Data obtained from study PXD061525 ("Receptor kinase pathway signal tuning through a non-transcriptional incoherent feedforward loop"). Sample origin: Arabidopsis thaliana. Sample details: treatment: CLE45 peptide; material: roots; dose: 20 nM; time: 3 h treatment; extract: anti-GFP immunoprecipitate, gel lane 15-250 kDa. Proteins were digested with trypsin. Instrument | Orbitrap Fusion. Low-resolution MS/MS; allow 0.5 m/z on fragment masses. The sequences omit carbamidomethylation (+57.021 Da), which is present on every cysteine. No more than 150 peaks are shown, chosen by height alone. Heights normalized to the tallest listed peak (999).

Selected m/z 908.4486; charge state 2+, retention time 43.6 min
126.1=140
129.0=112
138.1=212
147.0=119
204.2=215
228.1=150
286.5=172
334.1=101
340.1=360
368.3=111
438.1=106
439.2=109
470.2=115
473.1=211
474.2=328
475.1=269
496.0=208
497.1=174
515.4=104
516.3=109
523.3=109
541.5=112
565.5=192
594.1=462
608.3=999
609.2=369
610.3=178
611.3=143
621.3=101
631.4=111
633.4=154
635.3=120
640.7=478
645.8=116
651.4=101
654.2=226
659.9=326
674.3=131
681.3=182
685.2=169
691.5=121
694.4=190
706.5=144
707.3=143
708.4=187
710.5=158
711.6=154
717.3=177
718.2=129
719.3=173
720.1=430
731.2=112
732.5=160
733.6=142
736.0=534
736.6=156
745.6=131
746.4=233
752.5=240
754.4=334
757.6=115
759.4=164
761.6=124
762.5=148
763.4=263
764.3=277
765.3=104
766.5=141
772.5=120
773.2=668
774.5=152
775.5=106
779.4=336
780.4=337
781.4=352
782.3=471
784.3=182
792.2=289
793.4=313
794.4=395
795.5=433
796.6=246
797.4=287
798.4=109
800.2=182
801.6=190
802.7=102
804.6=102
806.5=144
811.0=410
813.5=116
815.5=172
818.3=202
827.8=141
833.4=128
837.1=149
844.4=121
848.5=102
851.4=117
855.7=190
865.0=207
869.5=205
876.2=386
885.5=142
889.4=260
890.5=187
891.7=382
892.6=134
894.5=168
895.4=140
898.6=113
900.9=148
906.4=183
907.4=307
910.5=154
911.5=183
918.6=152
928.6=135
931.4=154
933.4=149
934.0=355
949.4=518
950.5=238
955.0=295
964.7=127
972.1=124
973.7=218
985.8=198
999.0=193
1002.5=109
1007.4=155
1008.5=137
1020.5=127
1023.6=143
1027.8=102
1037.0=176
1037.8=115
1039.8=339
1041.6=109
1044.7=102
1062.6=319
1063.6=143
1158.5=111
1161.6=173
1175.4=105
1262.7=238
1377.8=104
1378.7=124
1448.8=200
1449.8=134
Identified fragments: 147.0: y1 +K; 706.5: y6; 763.4: y7 +G; 949.4: y9 +GE; 1062.6: y10 +I; 1161.6: y11 +V; 1262.7: y12 +T; 1377.8: y13 +D; 1448.8: y14 +A; 368.3: b4; 439.2: b5 +A; 754.4: b8 +DTV; 906.4: b10-H2O; 950.5: y9+i; 1063.6: y10+i; 1449.8: y14+i
Top hit: GPNVADTVIGEGNTSAWK
ID confidence: 90%
Calculated monoisotopic mass: 1814.8799 Da; Precursor error: +1.5 ppm; Bond coverage: 9 of 17; Measured neutral mass: 1814.883 Da; Residues whose order the peaks leave open: G1-V4, G10-E11, N13-W17